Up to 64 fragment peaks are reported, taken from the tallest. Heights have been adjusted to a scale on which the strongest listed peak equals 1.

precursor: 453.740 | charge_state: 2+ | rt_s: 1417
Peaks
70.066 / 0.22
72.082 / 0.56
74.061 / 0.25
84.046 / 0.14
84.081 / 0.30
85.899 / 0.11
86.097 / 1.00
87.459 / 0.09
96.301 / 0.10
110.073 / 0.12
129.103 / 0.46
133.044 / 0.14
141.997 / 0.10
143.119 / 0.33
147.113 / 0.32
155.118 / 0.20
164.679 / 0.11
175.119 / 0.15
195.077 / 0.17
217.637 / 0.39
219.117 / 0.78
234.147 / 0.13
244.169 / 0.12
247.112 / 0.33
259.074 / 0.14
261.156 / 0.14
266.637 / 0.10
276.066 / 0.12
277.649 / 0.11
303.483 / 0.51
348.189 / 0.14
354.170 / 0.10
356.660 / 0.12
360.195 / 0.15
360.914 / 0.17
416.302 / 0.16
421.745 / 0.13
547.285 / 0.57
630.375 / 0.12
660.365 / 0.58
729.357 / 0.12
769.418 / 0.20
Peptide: M[Oxidation]VIGAAGGSK
Chance of being right: 99%
Mods: oxidation on M1; Theoretical neutral mass: 905.4641 Da; Explained intensity: 52%; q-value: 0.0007; Neutral mass: 905.465 Da
Peak assignments:
| m/z | ion |
|---|---|
| 72.082 | immonium V |
| 84.081 | immonium K-NH3 |
| 86.097 | immonium L/I |
| 129.103 | y1-H2O |
| 147.113 | y1 |
| 219.117 | a2 |
| 234.147 | y2 |
| 247.112 | b2 |
| 348.189 | y4 |
| 360.195 | b3 |
| 547.285 | y7 |
| 660.365 | y8 |

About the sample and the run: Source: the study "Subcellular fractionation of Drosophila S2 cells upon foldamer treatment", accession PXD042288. organism=Drosophila melanogaster. Sample details: material: cultured cells; medium: Schneider's Drosophila medium; time: 48 h. Proteins were digested with trypsin. Acquired on Q Exactive HF with HCD.